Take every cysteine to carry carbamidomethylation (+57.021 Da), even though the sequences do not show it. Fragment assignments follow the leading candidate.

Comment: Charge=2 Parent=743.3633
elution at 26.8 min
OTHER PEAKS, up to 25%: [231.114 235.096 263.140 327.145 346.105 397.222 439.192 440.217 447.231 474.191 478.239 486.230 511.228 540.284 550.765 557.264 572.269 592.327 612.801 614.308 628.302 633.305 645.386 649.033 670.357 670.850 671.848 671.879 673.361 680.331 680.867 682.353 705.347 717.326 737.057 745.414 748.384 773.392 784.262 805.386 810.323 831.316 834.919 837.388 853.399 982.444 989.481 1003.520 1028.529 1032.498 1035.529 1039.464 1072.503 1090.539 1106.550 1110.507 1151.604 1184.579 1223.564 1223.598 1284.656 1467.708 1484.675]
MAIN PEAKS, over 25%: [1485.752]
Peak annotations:
235.096 y2 +SE
682.353 y6
853.399 y8 +GN
982.444 y9 +E
1039.464 y10 +G
1110.507 y11 +A
1223.598 y12 +L
263.140 b2 +YV
1003.520 b10
511.228 y10-H2O 2+
Potential peptides:
1. YVLAGEGNKAFTSE (0.99)
Modified residues: none; Theoretical neutral mass: 1484.7147 Da; Precursor error: -1.8 ppm; Bonds covered: 8 of 13; Protein's organism: Escherichia coli; Neutral mass: 1484.712 Da; Stretches of unproven order: Y1-V2, G7-N8, K9-A10, F11-T12, S13-E14

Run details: Organisms in this study: Saccharomyces cerevisiae and Escherichia coli str. K-12 substr. W3110. The sample: extract: newly synthesised protein eluate (amino acid-blocked streptavidin beads). Digestion was done with trypsin. The data come from Bruker Daltonics timsTOF series.